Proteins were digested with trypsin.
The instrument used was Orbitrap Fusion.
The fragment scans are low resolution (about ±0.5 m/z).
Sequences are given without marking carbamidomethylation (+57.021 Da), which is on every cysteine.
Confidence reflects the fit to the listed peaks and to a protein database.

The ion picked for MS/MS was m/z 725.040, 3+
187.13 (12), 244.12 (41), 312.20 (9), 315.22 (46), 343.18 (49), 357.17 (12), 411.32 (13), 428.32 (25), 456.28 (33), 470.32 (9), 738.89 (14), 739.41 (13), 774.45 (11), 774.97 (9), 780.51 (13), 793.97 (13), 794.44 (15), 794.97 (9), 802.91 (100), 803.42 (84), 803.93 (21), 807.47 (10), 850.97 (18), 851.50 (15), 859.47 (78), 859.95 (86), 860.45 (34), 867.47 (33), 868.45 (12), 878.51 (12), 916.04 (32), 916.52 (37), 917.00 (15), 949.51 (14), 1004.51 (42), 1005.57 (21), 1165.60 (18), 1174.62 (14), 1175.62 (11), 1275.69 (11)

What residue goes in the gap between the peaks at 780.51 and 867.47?
Gap 86.96: serine (S), residue mass 87.03.

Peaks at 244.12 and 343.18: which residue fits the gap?
The step is 99.06; valine (V) has residue mass 99.07 and matches it.

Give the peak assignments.
244.12 -> b3 | 315.22 -> a4 | 343.18 -> b4 | 428.32 -> y4-H2O or a5 | 456.28 -> b5 | 738.89 -> y14^2 | 780.51 -> y7 | 793.97 -> y16-H2O^2 | 802.91 -> y16^2 | 859.47 -> y17^2 | 867.47 -> y8 | 868.45 -> y8+i | 916.04 -> y18^2 | 1004.51 -> y9 | 1005.57 -> y9+i | 1174.62 -> y11 | 1175.62 -> y11+i | 1275.69 -> y12

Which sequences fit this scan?
AGDVIIGANSTGIHSNGYSLAR - 99%

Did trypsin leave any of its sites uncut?
Missed sites: 0.

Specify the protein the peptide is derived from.
Phosphoribosylformylglycinamidine cyclo-ligase (purM, A9A265), residues 176 to 197.

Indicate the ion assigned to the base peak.
m/z 802.91, ion y16^2, the last 16 residues (GANSTGIHSNGYSLAR), charge 2+.

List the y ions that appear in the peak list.
y7, y8, y9, y11, y12, y14, y16, y17 and y18.